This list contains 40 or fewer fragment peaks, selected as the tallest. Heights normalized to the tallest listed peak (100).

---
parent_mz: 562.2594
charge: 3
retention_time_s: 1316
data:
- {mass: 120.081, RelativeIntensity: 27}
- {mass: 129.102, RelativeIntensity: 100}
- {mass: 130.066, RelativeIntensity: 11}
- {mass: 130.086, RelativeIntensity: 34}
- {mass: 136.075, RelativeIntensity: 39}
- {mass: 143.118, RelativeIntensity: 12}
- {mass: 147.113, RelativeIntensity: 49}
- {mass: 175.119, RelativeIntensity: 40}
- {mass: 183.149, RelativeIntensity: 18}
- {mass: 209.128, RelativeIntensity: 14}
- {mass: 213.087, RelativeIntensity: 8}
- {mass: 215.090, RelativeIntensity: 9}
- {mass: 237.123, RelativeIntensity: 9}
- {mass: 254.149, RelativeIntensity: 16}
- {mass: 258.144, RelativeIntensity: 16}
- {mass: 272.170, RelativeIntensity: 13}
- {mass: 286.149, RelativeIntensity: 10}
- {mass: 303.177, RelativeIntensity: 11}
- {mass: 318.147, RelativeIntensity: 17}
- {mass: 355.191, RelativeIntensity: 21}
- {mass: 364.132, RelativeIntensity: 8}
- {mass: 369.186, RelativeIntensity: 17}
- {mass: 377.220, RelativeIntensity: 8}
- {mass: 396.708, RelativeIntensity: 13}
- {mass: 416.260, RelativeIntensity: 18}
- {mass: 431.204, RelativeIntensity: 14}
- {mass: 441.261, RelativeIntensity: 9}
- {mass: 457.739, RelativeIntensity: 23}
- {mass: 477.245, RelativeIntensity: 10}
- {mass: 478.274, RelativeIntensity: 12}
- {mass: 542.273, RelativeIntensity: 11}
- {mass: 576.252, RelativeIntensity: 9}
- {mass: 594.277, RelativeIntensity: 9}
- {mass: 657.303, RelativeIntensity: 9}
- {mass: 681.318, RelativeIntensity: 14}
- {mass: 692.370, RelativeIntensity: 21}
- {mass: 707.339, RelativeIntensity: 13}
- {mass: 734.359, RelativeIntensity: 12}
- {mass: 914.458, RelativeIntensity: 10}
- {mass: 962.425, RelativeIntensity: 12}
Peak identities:
ion	m/z
Imm-F	120.081
y1	175.119
b2-NH3	209.128
y2-NH3	286.149
y2	303.177
y3	416.260
y5	692.370
Shortlist:
1) KPM(+15.99)SQEEM(+15.99)EFIQR: 90%
PTMs: oxidation on M3 and oxidation on M8; Elemental formula: C70H113N19O25S2; Share of listed intensity explained: 19%; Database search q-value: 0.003; Order not shown by the fragments: K1-M8, E9-F10

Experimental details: The sample under study is from Rattus norvegicus. Sample conditions: material: cardiac mitochondria; treatment: ex vivo ischemia-reperfusion; medium: hyperglycemic Krebs-Henseleit buffer. Digestion enzyme: trypsin. Spectra were acquired on Q Exactive HF.